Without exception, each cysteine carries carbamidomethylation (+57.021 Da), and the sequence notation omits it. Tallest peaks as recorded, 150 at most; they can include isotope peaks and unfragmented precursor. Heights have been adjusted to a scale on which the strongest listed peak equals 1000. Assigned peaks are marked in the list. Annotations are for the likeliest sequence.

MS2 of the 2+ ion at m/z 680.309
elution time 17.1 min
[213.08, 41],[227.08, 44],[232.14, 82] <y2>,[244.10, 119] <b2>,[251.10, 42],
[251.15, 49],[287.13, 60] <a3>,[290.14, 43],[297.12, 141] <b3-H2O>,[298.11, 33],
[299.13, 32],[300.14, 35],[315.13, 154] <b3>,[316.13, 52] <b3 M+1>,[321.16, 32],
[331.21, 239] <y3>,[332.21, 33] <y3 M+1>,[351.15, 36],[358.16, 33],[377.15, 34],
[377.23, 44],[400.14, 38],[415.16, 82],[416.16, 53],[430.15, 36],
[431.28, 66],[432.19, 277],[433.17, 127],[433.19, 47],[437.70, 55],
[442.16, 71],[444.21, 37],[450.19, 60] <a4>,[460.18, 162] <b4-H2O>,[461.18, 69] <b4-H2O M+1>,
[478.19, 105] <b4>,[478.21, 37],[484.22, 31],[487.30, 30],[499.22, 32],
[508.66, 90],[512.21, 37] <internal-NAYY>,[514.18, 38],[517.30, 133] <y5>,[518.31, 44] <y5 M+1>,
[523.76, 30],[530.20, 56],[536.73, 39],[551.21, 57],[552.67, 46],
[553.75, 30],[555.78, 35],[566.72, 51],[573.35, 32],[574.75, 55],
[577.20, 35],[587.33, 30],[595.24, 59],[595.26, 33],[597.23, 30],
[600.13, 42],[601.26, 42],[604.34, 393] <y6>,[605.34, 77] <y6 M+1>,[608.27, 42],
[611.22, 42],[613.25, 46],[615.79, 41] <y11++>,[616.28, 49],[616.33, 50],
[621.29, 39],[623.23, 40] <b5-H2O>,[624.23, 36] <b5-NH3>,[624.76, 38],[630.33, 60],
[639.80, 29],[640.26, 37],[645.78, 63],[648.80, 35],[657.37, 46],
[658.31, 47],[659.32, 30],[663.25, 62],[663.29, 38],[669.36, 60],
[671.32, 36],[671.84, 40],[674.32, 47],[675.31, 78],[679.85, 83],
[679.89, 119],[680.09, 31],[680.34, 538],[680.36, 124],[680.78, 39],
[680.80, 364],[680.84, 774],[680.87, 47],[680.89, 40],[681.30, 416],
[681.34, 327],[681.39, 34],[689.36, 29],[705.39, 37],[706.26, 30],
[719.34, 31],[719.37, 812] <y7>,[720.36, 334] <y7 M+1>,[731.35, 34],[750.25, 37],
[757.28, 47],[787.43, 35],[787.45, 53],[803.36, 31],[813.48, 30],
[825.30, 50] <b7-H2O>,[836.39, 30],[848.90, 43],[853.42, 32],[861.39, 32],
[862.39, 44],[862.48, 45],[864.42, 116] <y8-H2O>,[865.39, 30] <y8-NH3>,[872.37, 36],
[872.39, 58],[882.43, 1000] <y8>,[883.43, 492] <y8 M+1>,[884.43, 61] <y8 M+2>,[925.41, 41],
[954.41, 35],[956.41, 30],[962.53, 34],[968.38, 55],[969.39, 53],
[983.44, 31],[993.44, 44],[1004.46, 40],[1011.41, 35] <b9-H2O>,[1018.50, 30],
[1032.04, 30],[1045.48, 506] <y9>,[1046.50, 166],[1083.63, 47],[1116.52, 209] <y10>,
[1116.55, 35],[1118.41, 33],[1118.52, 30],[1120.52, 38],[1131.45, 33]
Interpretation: ENAYYDSSVVGR
Conf.: 99%
Also possible: none
PTMs: none | Molecular formula: C58H86N16O22 | Calculated mass: 1358.6103 Da | Intensity explained: 42% | Backbone bonds with an ion: 9 of 11 | From protein: Clathrin heavy chain 2 (CLTCL1, P53675) | Organism: Homo sapiens | Measured neutral mass: 1358.603 Da | Stretches of unproven order: S8-V9, G11-R12

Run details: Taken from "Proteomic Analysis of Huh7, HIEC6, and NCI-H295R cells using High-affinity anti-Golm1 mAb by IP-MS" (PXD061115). Derived from Homo sapiens. Recorded for this sample: strain: NCI-H295R; treatment: control IgG pull-down; extract: immunoprecipitation. The sample was digested using trypsin. Instrument | Bruker Daltonics timsTOF series.